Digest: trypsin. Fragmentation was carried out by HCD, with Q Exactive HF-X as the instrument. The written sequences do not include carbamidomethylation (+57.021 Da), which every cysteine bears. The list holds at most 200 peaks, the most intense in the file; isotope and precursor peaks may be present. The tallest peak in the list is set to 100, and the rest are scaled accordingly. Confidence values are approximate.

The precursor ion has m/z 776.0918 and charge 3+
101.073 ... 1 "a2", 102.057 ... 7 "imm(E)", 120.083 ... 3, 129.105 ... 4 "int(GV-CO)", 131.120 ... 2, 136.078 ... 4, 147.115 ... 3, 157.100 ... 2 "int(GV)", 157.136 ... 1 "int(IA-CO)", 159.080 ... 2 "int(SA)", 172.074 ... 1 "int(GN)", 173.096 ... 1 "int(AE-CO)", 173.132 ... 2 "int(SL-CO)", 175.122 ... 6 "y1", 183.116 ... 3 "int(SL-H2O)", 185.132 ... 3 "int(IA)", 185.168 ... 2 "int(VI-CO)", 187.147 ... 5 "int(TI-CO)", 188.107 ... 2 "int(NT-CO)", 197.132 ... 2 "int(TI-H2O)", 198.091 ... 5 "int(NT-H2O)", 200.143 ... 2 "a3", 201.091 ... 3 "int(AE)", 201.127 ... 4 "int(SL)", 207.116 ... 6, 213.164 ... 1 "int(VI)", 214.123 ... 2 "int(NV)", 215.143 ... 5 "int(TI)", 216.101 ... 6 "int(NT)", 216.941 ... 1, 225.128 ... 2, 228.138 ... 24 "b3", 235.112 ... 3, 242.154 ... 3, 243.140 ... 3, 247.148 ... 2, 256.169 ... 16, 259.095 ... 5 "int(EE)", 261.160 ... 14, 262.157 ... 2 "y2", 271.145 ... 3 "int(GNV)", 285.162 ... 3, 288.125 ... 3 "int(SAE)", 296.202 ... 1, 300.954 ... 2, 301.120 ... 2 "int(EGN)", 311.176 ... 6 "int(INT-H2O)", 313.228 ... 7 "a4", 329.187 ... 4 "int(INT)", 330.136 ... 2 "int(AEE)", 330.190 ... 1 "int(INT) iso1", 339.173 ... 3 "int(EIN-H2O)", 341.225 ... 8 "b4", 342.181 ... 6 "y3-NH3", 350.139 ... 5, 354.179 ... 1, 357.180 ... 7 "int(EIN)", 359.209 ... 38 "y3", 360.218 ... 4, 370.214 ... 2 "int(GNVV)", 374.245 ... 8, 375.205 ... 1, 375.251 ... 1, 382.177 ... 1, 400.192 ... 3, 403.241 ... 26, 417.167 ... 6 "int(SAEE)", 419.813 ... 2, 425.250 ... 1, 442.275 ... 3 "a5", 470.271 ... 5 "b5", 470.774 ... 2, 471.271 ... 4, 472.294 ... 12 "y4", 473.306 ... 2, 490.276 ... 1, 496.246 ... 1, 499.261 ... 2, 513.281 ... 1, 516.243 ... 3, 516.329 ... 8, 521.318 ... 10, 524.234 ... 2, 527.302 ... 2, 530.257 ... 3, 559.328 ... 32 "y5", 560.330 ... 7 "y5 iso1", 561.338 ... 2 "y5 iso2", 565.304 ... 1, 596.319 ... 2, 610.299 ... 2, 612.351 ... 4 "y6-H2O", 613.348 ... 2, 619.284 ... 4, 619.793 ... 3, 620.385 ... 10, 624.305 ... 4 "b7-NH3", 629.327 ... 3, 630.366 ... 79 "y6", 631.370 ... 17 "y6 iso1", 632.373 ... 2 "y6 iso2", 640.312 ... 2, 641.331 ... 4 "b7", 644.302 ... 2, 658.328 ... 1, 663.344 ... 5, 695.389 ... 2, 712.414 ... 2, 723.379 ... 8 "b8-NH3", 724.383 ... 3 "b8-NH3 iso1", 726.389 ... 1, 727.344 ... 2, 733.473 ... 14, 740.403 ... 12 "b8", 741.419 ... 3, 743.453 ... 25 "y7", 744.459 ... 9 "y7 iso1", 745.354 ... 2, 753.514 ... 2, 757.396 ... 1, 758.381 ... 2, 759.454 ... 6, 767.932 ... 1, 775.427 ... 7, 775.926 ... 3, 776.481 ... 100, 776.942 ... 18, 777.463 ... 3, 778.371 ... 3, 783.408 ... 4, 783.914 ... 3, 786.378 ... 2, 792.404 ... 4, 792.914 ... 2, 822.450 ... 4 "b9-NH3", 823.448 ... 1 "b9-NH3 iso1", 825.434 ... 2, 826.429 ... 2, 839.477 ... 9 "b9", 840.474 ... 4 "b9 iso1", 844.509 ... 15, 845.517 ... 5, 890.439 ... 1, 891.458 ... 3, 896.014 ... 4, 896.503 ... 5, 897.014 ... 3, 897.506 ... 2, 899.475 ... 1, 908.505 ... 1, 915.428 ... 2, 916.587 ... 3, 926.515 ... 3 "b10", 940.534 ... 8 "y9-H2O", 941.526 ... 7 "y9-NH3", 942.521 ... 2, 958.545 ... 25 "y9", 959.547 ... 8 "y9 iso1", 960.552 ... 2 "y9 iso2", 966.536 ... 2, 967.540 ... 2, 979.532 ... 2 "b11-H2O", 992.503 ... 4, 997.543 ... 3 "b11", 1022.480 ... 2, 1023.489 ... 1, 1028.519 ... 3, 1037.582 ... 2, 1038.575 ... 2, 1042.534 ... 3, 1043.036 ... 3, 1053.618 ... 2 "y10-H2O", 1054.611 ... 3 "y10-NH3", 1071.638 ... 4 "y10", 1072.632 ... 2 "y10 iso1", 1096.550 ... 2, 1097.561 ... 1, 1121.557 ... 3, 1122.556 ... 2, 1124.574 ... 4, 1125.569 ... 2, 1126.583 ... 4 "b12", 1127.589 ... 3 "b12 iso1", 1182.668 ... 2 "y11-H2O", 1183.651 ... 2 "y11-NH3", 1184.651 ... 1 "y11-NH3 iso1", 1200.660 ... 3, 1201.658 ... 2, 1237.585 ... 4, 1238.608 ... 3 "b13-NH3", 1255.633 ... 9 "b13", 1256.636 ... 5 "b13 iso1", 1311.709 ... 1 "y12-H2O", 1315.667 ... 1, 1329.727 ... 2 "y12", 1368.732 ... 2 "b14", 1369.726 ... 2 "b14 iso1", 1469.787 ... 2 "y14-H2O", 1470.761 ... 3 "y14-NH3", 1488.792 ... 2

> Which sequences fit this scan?
AGVIEGNVVSAEEINTIASLPSR, probability 99%
Apparently also in the isolation window: VANFETLDPLM(ox)MR/2 at m/z 776.89, with b3 285.162, y5 663.344, y6 778.371, b8 890.439, y7 891.458, y8 992.503